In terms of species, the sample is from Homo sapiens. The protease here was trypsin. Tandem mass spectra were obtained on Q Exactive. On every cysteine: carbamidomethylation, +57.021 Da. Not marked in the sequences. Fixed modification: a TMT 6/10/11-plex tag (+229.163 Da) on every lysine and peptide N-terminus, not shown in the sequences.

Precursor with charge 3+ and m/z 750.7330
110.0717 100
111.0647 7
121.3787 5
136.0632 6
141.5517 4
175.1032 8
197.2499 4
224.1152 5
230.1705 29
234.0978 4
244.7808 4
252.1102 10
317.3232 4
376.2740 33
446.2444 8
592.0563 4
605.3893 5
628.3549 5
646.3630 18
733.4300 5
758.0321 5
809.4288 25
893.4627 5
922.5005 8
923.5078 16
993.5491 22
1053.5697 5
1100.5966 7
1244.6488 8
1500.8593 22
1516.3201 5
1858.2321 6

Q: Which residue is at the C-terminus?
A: K = lysine.

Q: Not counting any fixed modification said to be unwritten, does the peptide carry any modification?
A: No.

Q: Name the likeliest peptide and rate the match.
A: SELSYLAHNLCEIDK
Conf.: confident
Close rivals: nothing close

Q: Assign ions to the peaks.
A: 376.2740 = y1, 733.4300 = y4, 893.4627 = y5, 446.2444 = b2, 646.3630 = b4, 809.4288 = b5, 922.5005 = b6, 993.5491 = b7, 1244.6488 = b9, 628.3549 = b4-H2O, 224.1152 = internal-HN-CO, 252.1102 = internal-HN, 110.0717 = imm. H, 230.1705 = intact tag

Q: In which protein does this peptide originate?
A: Cell division cycle protein 23 homolog (CDC23, Q9UJX2), residues 314 to 328.

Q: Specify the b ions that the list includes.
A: b2, b4, b5, b6, b7 and b9.

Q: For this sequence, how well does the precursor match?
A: Theory gives m/z 750.7329; the error is then +0.2 ppm.

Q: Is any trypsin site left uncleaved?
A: No missed cleavages.